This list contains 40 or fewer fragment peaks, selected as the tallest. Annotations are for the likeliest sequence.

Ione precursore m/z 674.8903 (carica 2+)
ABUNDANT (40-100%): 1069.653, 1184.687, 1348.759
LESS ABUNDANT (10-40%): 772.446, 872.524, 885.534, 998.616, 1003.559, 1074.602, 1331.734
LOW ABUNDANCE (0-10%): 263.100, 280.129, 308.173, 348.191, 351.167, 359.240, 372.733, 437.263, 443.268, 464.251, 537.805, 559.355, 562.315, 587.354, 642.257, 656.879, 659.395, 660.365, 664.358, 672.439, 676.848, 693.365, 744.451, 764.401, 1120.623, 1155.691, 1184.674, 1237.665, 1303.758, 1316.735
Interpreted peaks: 263.100 (y2-NH3), 280.129 (y2), 308.173 (b3), 351.167 (y3), 443.268 (b7²⁺), 464.251 (y4), 744.451 (a6), 772.446 (b6), 885.534 (b7), 998.616 (b8), 1069.653 (b9)
Plausible peptides:
  GLHHK(hib)ILLANF (prob. 90%)
Modified residues: hydroxyisobutyrylation on K5; Chemical formula: C64H101N17O15; Calculated mass: 1347.7663 Da; Precursor error: -0.2 ppm; Share of listed intensity explained: 32%; Backbone bonds with an ion: 5 of 10; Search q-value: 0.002; Neutral mass: 1347.766 Da; Peptide ends: one end was not made by the enzyme; Residues the ladder does not order: G1-H3, H4-I6, N10-F11

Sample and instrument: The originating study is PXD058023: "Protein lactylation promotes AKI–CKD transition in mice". This one is from Mus musculus. Sample conditions: material: kidney. Proteins were digested with trypsin. Spectra were acquired on timsTOF Pro. Where isotope peaks gave a fragment's charge, it was converted to its singly charged m/z.